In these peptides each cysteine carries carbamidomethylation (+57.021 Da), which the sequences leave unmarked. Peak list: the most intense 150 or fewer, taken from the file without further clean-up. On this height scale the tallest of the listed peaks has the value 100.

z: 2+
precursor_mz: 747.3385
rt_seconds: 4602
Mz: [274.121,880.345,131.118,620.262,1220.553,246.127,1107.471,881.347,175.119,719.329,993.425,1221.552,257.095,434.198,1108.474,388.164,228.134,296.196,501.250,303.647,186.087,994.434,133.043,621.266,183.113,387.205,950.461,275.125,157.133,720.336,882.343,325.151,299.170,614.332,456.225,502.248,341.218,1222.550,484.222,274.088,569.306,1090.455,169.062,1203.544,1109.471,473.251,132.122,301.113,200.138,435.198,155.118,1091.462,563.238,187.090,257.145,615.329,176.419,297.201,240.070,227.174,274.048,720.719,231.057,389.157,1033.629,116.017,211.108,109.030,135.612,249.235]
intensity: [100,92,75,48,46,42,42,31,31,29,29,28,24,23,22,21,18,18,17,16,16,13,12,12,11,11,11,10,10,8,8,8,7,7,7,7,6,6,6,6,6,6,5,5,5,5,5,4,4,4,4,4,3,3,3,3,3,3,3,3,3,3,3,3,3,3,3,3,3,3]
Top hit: unidentified
Precursor neutral mass: 1492.662 Da

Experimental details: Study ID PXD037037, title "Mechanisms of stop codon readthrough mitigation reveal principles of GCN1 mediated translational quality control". The study's record names Caenorhabditis elegans and Homo sapiens. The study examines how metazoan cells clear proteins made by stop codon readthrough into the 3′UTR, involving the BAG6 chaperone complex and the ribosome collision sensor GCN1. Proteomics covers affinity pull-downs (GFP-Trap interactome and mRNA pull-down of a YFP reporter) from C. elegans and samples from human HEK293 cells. Protease: trypsin. The fragmentation method was HCD, and the measurements were made on Q Exactive HF.